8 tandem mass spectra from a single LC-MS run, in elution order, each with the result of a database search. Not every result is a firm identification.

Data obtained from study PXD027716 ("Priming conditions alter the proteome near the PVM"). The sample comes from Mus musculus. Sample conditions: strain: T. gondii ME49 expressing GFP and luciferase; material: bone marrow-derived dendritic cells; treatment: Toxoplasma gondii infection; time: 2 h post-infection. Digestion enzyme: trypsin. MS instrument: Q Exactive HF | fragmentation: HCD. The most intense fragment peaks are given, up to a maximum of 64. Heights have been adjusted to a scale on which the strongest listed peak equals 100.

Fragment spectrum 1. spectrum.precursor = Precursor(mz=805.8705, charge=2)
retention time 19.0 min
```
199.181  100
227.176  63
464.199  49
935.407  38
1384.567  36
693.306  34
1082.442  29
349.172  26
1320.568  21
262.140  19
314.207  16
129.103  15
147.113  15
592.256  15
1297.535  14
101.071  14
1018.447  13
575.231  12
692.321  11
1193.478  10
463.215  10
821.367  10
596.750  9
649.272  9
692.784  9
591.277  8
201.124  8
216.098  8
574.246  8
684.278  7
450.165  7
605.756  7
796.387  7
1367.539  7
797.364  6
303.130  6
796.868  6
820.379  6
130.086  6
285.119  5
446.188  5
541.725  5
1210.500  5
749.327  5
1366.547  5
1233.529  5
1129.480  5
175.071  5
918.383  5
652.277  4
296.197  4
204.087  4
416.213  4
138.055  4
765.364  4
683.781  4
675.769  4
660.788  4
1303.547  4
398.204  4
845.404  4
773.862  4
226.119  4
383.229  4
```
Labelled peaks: a2 = 199.181, b2 = 227.176, y4 = 464.199, y8 = 935.407, y12 = 1384.567, y6 = 693.306, y9 = 1082.442, y3 = 349.172, y12-CH4SO = 1320.568, y2 = 262.140, b3 = 314.207, y1-H2O = 129.103, y1 = 147.113, y5 = 592.256, y11 = 1297.535, Q immonium = 101.071, y9-CH4SO = 1018.447, y5-NH3 = 575.231, y10-NH3 = 1193.478, y7 = 821.367, y10-H2O++ = 596.750, y11++ = 649.272, y12++ = 692.784, internal-LS = 201.124, internal-SQ = 216.098, y5-H2O = 574.246, y12-NH3++ = 684.278, internal-SSQM(ox) = 450.165, y10++ = 605.756, y12-NH3 = 1367.539, p-NH3++ = 797.364, internal-SSQ = 303.130, p-H2O++ = 796.868, y1-NH3 = 130.086, internal-SSQ-H2O = 285.119, y4-H2O = 446.188, y9++ = 541.725, y10 = 1210.500, y13++ = 749.327, y12-H2O = 1366.547, y11-CH4SO = 1233.529, internal-SS = 175.071, y8-NH3 = 918.383, b3-H2O = 296.197, internal-LSSQ = 416.213, y12-H2O++ = 683.781, y12-CH4SO++ = 660.788, b4-H2O = 383.229
Sequences that fit:
* ILSSQM(ox)NQTQN(deam)SDK [90%]
Modifications: oxidation on M6 and deamidation on N11; Error: +0.7 ppm; Species: Mus musculus; Order not shown by the fragments: none

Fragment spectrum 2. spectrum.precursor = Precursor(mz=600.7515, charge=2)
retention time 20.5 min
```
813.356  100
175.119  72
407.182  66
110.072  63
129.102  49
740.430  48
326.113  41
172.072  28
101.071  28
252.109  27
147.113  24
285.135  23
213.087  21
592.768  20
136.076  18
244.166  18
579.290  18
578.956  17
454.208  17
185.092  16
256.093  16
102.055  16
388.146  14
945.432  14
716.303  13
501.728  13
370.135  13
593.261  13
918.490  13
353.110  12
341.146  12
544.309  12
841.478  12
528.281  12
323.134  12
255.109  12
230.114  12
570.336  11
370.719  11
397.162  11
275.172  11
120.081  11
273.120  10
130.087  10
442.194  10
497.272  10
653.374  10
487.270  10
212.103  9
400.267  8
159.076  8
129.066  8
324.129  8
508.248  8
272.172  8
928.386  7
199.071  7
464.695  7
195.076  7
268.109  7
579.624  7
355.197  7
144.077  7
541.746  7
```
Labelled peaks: y6 = 813.356, y1 = 175.119, y6++ = 407.182, y2 = 326.113, b2 = 172.072, y3 = 454.208, b3-NH3 = 256.093, b4 = 388.146, y5 = 716.303, b4-H2O = 370.135, b3-H2O = 255.109, F immonium = 120.081, b3 = 273.120, y7 = 928.386, y7++ = 464.695, a2 = 144.077
Sequences that fit:
* NGTDPDFKC(triox)R [90%]
Modifications: trioxidation on C9; Error: +0.6 ppm; Species: Mus musculus; Order not shown by the fragments: N1-G2, D6-F7

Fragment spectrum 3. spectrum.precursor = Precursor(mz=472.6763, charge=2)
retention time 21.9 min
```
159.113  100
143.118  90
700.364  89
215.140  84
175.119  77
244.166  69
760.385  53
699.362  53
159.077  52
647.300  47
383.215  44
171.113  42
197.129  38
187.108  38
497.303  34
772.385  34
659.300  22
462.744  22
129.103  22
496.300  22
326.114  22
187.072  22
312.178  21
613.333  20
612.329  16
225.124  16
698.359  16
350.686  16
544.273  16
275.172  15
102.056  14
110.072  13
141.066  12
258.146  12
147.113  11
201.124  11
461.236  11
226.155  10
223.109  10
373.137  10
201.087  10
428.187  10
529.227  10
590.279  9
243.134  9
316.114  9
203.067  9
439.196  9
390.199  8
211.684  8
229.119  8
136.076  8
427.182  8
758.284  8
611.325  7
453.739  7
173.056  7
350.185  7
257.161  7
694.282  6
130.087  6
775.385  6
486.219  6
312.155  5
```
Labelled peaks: y1 = 175.119, a2 = 159.077, y2 = 326.114, b2 = 187.072, y3 = 439.196, y6 = 758.284, y6-CH4SO = 694.282
Sequences that fit:
* DAGDM(ox)LC(triox)R [40%]
* other [60%]

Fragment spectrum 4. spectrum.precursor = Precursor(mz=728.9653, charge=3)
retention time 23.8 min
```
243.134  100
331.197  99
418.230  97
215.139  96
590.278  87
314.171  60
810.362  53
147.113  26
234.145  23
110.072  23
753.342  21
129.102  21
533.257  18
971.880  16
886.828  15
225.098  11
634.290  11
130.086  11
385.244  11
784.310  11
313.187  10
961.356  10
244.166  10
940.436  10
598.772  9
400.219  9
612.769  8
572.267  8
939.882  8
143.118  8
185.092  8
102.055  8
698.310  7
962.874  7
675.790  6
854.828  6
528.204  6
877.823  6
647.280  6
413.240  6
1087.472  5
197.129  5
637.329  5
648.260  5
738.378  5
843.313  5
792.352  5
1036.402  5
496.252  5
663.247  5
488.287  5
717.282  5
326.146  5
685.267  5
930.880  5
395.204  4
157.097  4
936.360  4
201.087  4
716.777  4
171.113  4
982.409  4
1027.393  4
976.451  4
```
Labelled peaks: b2 = 243.134, y3 = 331.197, y4 = 418.230, a2 = 215.139, y6 = 590.278, b3 = 314.171, y8 = 810.362, y1 = 147.113, y2 = 234.145, H immonium = 110.072, y7 = 753.342, y1-H2O = 129.102, y5 = 533.257, y18++ = 971.880, y16++ = 886.828, internal-SH = 225.098, y1-NH3 = 130.086, a4 = 385.244, y3-H2O = 313.187, y9 = 961.356, b9 = 940.436, y4-H2O = 400.219, b11++ = 612.769, y6-H2O = 572.267, y18-CH4SO++ = 939.882, internal-AV-CO = 143.118, internal-SP = 185.092, E immonium = 102.055, y18-H2O++ = 962.874, y16-CH4SO++ = 854.828, y16-H2O++ = 877.823, b4 = 413.240, b10 = 1087.472, b6 = 637.329, y18+++ = 648.260, b7 = 738.378, y15++ = 843.313, y8-H2O = 792.352, y19++ = 1036.402, b13++ iso1 = 717.282, internal-SHT = 326.146, internal-AVSH = 395.204, y3-H2O++ = 157.097, y17++ = 936.360, internal-EA = 201.087, b13++ = 716.777, internal-AV = 171.113, y19-H2O++ = 1027.393
Sequences that fit:
* LEAVSHTSDM(ox)HC(triox)GYGDSPSK [90%]
Modifications: oxidation on M10 and trioxidation on C12; Error: +0.2 ppm; Species: Mus musculus; Order not shown by the fragments: S8-D9

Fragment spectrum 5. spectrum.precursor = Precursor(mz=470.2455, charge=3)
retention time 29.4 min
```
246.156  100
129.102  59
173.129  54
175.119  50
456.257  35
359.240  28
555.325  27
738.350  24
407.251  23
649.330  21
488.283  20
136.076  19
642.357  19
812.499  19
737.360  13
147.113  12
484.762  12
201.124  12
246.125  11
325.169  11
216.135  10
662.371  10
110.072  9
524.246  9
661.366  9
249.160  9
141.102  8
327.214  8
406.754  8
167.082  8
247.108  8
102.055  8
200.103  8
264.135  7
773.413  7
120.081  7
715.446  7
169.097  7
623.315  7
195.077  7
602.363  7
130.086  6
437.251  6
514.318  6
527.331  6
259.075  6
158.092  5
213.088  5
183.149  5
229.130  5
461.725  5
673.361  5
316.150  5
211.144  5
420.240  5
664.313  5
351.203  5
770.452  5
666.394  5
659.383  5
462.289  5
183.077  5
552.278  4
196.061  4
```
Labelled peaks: y2 = 246.156, y1 = 175.119, b4 = 456.257, y3 = 359.240, b5 = 555.325, y4 = 488.283, b6 = 642.357, b3 = 327.214, E immonium = 102.055, a5 = 527.331, y1-NH3 = 158.092, y2-NH3 = 229.130, internal-EVS = 316.150, b7 = 770.452
Sequences that fit:
* RGLEVSKC(triox)EIAR [90%]
Modifications: trioxidation on C8; Error: +0.5 ppm; Species: Mus musculus; Order not shown by the fragments: R1-L3

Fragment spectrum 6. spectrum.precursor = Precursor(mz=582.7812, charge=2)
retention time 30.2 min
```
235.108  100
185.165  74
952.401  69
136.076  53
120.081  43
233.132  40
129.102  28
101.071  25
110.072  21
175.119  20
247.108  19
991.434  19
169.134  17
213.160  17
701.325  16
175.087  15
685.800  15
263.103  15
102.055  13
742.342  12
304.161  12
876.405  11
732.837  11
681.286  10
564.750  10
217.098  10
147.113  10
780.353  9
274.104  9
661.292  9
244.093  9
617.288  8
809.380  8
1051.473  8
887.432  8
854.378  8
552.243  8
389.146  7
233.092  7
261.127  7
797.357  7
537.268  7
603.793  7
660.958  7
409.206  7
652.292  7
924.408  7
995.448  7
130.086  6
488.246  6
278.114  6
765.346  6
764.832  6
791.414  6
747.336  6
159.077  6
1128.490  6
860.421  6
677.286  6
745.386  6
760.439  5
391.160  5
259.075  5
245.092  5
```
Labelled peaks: a2 = 185.165, y8 = 952.401, F immonium = 120.081, y1-H2O = 129.102, Q immonium = 101.071, b2 = 213.160, y1 = 147.113, y6 = 780.353, y9 = 1051.473, y4 = 537.268, y3 = 409.206, y5 = 652.292, y1-NH3 = 130.086, internal-DQF = 391.160
Sequences that fit:
* LVGDQDQFDK [99%]
Modifications: none; Error: +1.7 ppm; Species: Mus musculus; Order not shown by the fragments: G3-D4, F8-D9

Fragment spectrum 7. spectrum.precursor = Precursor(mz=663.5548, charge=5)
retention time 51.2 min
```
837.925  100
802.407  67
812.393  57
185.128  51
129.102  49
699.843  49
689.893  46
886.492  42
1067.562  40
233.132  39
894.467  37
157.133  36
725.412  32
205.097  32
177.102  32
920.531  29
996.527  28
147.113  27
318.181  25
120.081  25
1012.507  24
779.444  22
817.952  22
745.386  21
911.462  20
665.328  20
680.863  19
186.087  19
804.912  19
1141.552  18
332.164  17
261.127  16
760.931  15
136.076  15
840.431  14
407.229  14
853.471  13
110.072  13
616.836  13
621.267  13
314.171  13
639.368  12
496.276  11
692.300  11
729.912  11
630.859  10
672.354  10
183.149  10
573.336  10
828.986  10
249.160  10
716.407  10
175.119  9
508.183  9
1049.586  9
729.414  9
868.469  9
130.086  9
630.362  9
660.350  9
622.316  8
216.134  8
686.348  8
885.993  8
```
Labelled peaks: y1-H2O = 129.102, b14++ = 699.843, y13++ = 689.893, y14++ = 725.412, y9 = 920.531, y1 = 147.113, y16++ = 817.952, b16++ = 804.912, y15++ = 760.931, b17++ = 840.431, y17++ = 853.471, H immonium = 110.072, b5 = 621.267, internal-EAL = 314.171, y12++ = 639.368, b6 = 692.300, y12-NH3++ = 630.859, y6 = 573.336, y14-H2O++ = 716.407, b4 = 508.183, y1-NH3 = 130.086, y12-H2O++ = 630.362, b19+++ = 622.316
Sequences that fit:
* C(triox)REALAIAVSHAGAPIANAATQTKPLHIGNAAK [35%]
* other [65%]

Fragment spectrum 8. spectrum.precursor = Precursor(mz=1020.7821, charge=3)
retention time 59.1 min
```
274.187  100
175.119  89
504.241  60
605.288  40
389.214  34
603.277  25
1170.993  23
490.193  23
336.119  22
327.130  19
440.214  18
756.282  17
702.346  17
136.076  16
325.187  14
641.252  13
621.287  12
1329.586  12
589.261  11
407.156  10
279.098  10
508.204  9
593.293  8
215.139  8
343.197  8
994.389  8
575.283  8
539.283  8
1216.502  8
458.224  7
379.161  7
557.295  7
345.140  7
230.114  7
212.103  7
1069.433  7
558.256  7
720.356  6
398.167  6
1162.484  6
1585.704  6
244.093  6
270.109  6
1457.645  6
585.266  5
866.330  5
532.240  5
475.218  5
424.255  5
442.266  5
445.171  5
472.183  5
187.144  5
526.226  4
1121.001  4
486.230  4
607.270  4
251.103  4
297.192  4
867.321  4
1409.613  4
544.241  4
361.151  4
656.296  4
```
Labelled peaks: y2 = 274.187, y1 = 175.119, y4 = 504.241, y5 = 605.288, y3 = 389.214, b6-H2O = 603.277, y20++ = 1170.993, b5-H2O = 490.193, b3 = 336.119, y6 = 756.282, b7-H2O = 702.346, Y immonium = 136.076, b6 = 621.287, b4 = 407.156, b2 = 279.098, b5 = 508.204, a6 = 593.293, internal-TI = 215.139, internal-GATI = 343.197, y8-H2O = 994.389, a4 = 379.161, internal-DGAT = 345.140, internal-GAT = 230.114, internal-GAT-H2O = 212.103, b7 = 720.356, internal-PGDQ = 398.167, y20-NH3++ = 1162.484, internal-DQ = 244.093, internal-PGD = 270.109, y7-H2O = 866.330, internal-TI-CO = 187.144, internal-PGDQGA = 526.226, y4-H2O = 486.230, a2 = 251.103, y7-NH3 = 867.321, y11 = 1409.613
Sequences that fit:
* YDGATIVPGDQGADYQHFIQQC(triox)TDDVR [90%]
Modifications: trioxidation on C22; Error: +1.4 ppm; Species: Mus musculus; Order not shown by the fragments: Y1-D2, P8-Q16, H17-Q21